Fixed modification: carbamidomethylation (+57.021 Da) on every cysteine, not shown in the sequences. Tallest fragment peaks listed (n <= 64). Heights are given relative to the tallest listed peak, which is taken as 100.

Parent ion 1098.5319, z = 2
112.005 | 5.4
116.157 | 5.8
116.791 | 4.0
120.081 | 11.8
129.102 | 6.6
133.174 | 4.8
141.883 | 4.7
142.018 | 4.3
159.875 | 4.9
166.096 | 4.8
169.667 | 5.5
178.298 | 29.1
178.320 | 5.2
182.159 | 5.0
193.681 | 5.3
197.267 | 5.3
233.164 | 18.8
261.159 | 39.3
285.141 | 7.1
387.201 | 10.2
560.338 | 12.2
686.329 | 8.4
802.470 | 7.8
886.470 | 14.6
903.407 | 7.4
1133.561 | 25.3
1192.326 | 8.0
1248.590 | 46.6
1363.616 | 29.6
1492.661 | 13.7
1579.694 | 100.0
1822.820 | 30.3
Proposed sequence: FIIGSVSEDN(+0.98)SEDEISNLVK (confidence 90%)
Mods: deamidation on N10
Chemical formula: C94H150N22O38
Calculated mass: 2195.0481 Da
Cleavages seen: 9 of 19
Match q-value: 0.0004
Source protein: Acetyl-CoA carboxylase 1 (ACACA, Q13085)
Measured neutral mass: 2195.049 Da
Peak assignments:
112.005 | 5.4 (none)
116.157 | 5.8 (none)
116.791 | 4.0 (none)
120.081 | 11.8 (immonium F)
129.102 | 6.6 (y1-H2O)
133.174 | 4.8 (none)
141.883 | 4.7 (none)
142.018 | 4.3 (none)
159.875 | 4.9 (none)
166.096 | 4.8 (none)
169.667 | 5.5 (none)
178.298 | 29.1 (none)
178.320 | 5.2 (none)
182.159 | 5.0 (none)
193.681 | 5.3 (none)
197.267 | 5.3 (none)
233.164 | 18.8 (a2)
261.159 | 39.3 (b2)
285.141 | 7.1 (none)
387.201 | 10.2 (none)
560.338 | 12.2 (y5)
686.329 | 8.4 (none)
802.470 | 7.8 (y7)
886.470 | 14.6 (none)
903.407 | 7.4 (y17-NH3²⁺)
1133.561 | 25.3 (y10)
1192.326 | 8.0 (none)
1248.590 | 46.6 (y11)
1363.616 | 29.6 (y12)
1492.661 | 13.7 (y13)
1579.694 | 100.0 (y14)
1822.820 | 30.3 (y17)

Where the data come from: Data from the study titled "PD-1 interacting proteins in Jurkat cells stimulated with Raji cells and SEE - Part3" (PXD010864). The origin of the sample is Homo sapiens. Sample conditions: strain: Jurkat T cells with Raji B cells; material: cell lysate; extract: Strep-Tactin affinity purification of PD-1 complexes. Proteins were digested with trypsin. Data were collected on Orbitrap Fusion Lumos. Where isotope peaks gave a fragment's charge, it was converted to its singly charged m/z.